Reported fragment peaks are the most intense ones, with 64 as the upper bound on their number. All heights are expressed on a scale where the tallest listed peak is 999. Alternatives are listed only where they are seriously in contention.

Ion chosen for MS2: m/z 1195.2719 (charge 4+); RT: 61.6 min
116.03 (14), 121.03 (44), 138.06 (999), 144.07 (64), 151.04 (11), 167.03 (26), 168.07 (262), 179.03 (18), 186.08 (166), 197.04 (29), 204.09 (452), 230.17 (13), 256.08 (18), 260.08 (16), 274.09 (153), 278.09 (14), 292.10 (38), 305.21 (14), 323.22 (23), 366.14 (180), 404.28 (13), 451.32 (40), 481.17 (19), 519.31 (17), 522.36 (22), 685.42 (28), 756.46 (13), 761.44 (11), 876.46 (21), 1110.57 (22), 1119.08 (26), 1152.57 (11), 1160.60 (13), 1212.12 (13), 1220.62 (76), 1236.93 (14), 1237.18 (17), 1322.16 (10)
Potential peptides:
#1 [TMTpro]-VDLEDFENNTAYAK[TMTpro] carrying about 2540 Da of N-glycan of unsettled composition, taking the precursor as the M+1 isotope peak: 90%
Ion assignments:
HexNAc fragment	138.06
HexNAc fragment	144.07
HexNAc-2H2O	168.07
HexNAc-H2O	186.08
HexNAc	204.09
tag ion	305.21
HexHexNAc	366.14
b1	404.28
y1	451.32
b2	519.31
y2	522.36
y3	685.42
y4	756.46
b4	761.44
b5	876.46
Y0²⁺	1119.08
b7	1152.57
Y1²⁺	1220.62
Y2²⁺	1322.16

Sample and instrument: Organism(s): Homo sapiens. Guanidine HCl extracts of valve leaflets; reduction, alkylation, trypsin/LysC digestion, C18 cleanup, TMTpro 16plex labelling, HILIC-Z glycopeptide enrichment into 16 fractions; nanoLC C18 on Orbitrap Ascend with HCD-alt-EThcD. The sample: material: aortic valve leaflet; extract: guanidine HCl extract, glycopeptide enriched (HILIC-Z); multiplexed groups: control valve, noncalcified and calcified regions of diseased valve, pooled reference. Proteolysis was carried out with trypsin. Instrument: Orbitrap Ascend; fragmentation: HCD.